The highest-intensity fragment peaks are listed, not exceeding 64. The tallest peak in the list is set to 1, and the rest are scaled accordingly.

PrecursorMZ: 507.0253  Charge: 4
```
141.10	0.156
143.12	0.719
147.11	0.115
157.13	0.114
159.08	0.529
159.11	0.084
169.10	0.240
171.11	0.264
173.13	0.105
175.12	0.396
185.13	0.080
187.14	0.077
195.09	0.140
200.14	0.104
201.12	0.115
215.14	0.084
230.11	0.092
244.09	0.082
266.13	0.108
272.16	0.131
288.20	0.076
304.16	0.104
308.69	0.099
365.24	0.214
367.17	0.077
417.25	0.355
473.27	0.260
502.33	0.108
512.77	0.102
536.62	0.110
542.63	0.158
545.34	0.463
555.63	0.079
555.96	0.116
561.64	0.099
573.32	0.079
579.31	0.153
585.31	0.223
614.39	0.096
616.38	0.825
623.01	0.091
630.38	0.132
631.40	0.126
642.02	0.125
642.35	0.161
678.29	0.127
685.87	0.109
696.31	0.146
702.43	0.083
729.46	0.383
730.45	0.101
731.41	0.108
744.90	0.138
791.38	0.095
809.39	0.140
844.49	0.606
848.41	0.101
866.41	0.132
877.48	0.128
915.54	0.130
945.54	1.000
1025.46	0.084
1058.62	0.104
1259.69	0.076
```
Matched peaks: int GL-CO = 143.12, int LA-CO = 157.13, b(2) = 159.08, int GL = 171.11, int SI-CO = 173.13, y(1) = 175.12, int LA = 185.13, int IT-CO = 187.14, int GH = 195.09, int AK = 200.14, int SI = 201.12, int IT = 215.14, int TQ = 230.11, int AGH = 266.13, b(3) = 272.16, y(2) = 304.16, y(5)^2 = 308.69, y(6)^2 = 365.24, int HTQ = 367.17, y(3) = 417.25, y(8)^2 = 473.27, y(14)^3 = 542.63, y(4) = 545.34, y(15)^3 = 561.64, y(10)^2 = 573.32, y(16)^3 = 585.31, y(5) = 616.38, y(17)^3 = 623.01, y(18)^3 = 642.02, y(18)^3 isotope = 642.35, y(12)-NH3^2 = 685.87, y(6) = 729.46, y(13)^2 = 744.90, y(7) = 844.49, y(8) = 945.54, y(9) = 1058.62, y(11) = 1259.69
Peptide candidates:
- TGLAGHTQNSITDIAKLER [99%]
Intensity explained: 74%
Bonds covered: 17 of 18
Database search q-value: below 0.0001
Stretches of unproven order: T7-Q8

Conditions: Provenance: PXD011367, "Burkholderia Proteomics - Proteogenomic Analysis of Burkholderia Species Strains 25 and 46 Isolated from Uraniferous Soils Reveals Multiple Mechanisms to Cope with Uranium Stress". Sample: Burkholderia sp. H5.7(2011). Conditions of this sample: strain: SRS-46; genome: SAMN08567954; material: cells; treatment: untreated (no uranium); dose: 0 µM uranium; time: 1 day; medium: 4 M medium with 0.04% yeast extract. Enzymatic digestion was performed using trypsin. The mass spectrometer was Q Exactive.